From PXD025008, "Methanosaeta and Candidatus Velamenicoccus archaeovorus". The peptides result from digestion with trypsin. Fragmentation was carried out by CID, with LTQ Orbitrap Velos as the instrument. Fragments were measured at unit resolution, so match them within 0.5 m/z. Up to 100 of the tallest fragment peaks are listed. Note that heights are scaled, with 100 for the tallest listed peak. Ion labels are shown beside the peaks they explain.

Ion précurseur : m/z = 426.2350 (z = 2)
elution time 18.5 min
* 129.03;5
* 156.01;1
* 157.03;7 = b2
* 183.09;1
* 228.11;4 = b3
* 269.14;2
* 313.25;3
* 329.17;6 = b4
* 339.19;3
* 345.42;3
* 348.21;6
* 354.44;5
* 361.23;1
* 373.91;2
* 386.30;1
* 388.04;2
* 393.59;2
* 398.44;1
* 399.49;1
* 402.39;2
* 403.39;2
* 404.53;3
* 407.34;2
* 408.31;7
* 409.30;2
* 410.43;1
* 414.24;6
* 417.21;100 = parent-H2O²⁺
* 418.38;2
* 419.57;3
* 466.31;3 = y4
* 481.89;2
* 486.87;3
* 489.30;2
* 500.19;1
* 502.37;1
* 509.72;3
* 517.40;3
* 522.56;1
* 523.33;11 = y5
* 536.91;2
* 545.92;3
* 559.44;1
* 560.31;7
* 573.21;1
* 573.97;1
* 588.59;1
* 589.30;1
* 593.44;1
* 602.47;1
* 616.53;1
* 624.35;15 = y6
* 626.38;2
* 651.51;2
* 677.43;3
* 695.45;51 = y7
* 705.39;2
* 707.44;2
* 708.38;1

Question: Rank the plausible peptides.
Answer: {"GVATGTFAK": "firm, 99%"}

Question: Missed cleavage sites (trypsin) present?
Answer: No site was missed.

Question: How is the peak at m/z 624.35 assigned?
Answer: Peak at m/z 624.35, assigned y6: the last 6 residues (TGTFAK), charge 1+.